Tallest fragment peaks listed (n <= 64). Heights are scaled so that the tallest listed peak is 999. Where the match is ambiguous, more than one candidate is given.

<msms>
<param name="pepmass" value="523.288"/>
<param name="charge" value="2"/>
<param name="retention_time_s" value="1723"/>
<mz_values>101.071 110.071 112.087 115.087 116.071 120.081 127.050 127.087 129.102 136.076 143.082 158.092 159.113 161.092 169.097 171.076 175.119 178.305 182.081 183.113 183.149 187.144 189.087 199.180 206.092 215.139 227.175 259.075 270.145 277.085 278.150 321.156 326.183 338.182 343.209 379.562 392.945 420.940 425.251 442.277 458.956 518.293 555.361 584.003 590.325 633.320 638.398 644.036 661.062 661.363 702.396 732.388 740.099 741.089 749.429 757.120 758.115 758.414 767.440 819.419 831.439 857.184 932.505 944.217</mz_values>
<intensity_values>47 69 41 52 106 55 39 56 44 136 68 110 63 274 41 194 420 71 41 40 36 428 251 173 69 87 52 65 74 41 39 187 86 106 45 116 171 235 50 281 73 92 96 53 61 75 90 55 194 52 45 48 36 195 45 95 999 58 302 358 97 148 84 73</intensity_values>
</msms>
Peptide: TIEM(ox)IPLGR (almost certain)
Theoretical neutral mass: 1044.5638 Da
Cleavages seen: 5 of 8
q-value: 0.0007
Protein's organism: Scylla paramamosain
Measured neutral mass: 1044.561 Da
Order not fixed by the main ion series: T1-I2, P6-G8
Peaks accounted for:
187.144,a2
175.119,y1
767.440,y7-CH4SO
442.277,y4
158.092,y1-NH3
831.439,y7
555.361,y5
638.398,y6-CH4SO
215.139,b2
425.251,y4-NH3
702.396,y6
112.087,immonium R-NH3

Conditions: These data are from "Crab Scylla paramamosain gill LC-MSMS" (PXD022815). Sample origin: Scylla paramamosain. Proteins were proteolysed with trypsin. Note that the data were acquired on Orbitrap Fusion Lumos with HCD fragmentation.